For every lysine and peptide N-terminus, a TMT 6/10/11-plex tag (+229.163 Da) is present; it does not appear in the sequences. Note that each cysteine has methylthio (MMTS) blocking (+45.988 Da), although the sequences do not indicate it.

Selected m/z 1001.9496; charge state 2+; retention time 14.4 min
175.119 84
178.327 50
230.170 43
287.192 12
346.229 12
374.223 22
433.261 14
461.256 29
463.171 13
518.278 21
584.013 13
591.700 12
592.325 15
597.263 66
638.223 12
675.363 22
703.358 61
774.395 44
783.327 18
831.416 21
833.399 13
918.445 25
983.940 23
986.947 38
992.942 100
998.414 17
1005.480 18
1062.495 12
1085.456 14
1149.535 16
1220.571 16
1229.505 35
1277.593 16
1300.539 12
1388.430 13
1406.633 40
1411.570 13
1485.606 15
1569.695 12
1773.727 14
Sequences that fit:
1) GSSGGQAGSSGSAGQ[Deamidated]YGSDR | high, 99%
PTMs: deamidation on Q15 | Molecular formula: C75[13C]4H124N25[15N]O35 | Mass error: +1.0 ppm | Bonds covered: 16 of 19 | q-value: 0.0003 | Source protein: Myozenin-1 (Myoz1, Q9JK37) | Location: 110-129 | Organism: Mus musculus | Neutral mass: 2001.885 Da | Residues the ladder does not order: G5-Q6, G17-D19
Identified fragments:
175.119 84 y1
178.327 50 ?
230.170 43 tag ion
287.192 12 b1
346.229 12 a2
374.223 22 b2
433.261 14 a3
461.256 29 b3
463.171 13 ?
518.278 21 b4
584.013 13 ?
591.700 12 ?
592.325 15 ?
597.263 66 y5
638.223 12 ?
675.363 22 a6
703.358 61 b6
774.395 44 b7
783.327 18 y7
831.416 21 b8
833.399 13 ?
918.445 25 b9
983.940 23 ?
986.947 38 ?
992.942 100 parent-18(2+)
998.414 17 y10
1005.480 18 b10
1062.495 12 b11
1085.456 14 y11
1149.535 16 b12
1220.571 16 b13
1229.505 35 y13
1277.593 16 b14
1300.539 12 y14
1388.430 13 ?
1406.633 40 b15
1411.570 13 y15-17
1485.606 15 ?
1569.695 12 b16
1773.727 14 ?

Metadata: Organism of origin: Mus musculus. Conditions of this sample: strain: C57BL/6J; material: quadriceps muscle; extract: TiO2 phosphopeptide enrichment (acetyl-lysine flow-through); sex: male; mixed groups: young, aged, aged + Corylin, pooled reference. Proteolytic enzyme: trypsin. Which instrument? Orbitrap Fusion Lumos.